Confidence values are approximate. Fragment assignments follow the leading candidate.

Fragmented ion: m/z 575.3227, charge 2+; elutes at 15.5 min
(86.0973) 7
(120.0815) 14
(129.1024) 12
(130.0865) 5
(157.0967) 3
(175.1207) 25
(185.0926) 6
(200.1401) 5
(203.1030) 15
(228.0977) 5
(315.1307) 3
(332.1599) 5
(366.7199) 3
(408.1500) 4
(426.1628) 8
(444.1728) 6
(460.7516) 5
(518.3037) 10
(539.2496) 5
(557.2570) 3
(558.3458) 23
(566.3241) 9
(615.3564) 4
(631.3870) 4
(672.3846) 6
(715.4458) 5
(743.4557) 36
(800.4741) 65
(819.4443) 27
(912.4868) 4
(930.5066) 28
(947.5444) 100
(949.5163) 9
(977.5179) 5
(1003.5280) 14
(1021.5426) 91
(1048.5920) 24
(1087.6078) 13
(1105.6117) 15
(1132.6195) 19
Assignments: 518.3037 is y4; 743.4557 is y6 +PK; 800.4741 is y7 +G; 947.5444 is y8 +F; 1048.5920 is y9 +T; 203.1030 is b2 +TT; 1003.5280 is b9; 129.1024 is y1-H2O; 130.0865 is y1-NH3; 185.0926 is b2-H2O; 332.1599 is b3-H2O; 566.3241 is parent-H2O 2+; 120.0815 is immonium F
Suggested sequence: TTFGPKSQRK
How sure: firm
Mass error: +0.6 ppm
Share of listed intensity explained: 48%
Bonds covered: 6 of 9
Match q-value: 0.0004
Organism: Homo sapiens
Neutral mass: 1148.631 Da
Order not shown by the fragments: P5-K6, S7-R9

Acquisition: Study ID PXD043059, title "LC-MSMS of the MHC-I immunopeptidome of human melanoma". Sample species: Homo sapiens. Recorded for this sample: extract: MHC class I immunoprecipitated peptides. Proteolytic digestion was not part of the sample preparation. These spectra were measured on orbitrap.